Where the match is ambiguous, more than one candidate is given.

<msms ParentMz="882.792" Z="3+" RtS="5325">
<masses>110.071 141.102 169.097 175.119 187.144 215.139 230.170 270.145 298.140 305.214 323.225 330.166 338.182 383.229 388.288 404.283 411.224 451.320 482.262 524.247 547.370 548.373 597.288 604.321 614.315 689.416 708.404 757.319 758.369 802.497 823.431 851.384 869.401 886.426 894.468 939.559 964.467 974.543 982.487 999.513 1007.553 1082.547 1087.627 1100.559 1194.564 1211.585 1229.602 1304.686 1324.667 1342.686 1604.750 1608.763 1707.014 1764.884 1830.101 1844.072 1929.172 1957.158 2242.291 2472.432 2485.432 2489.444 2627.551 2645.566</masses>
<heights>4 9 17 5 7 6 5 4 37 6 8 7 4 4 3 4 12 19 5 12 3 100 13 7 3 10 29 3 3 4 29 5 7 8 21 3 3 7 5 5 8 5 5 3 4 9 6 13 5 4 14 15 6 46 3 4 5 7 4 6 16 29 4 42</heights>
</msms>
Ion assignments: 451.320 is y1, 548.373 is y2, 708.404 is y3, 823.431 is y4, 894.468 is y5, 1007.553 is y6, 604.321 is y8(2+), 1304.686 is y9, 215.139 is b2, 330.166 is b3, 758.369 is b7, 886.426 is b8, 999.513 is b9, 1100.559 is b10, 1229.602 is b11, 1342.686 is b12, 869.401 is b8-17, 982.487 is b9-17, 1082.547 is b10-18, 1211.585 is b11-18, 1324.667 is b12-18, 187.144 is a2, 141.102 is internal PA-28, 169.097 is internal PA, 298.140 is internal PAE, 411.224 is internal EIPA, 482.262 is internal PAELA, 597.288 is internal PAELAD, 305.214 is tag ion
Candidates, best first:
- TLDLSNNQLTEIPAELADC(cam)PK(tmtpro)	99%
Molecular formula: C107[13C]7H189N27[15N]2O40S
From protein: Leucine rich repeat containing 47 (Lrrc47, F1LT49)
Residues: 228-248
Protein's organism: Rattus norvegicus
Neutral mass: 2645.354 Da

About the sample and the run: This sample is of Rattus norvegicus origin. Conditions of this sample: material: hippocampus; time: young adult (8 weeks old at start); tmt mix: ethanol gavage and water gavage rats; fraction: 13. Proteins were digested with trypsin. Instrument | Q Exactive HF.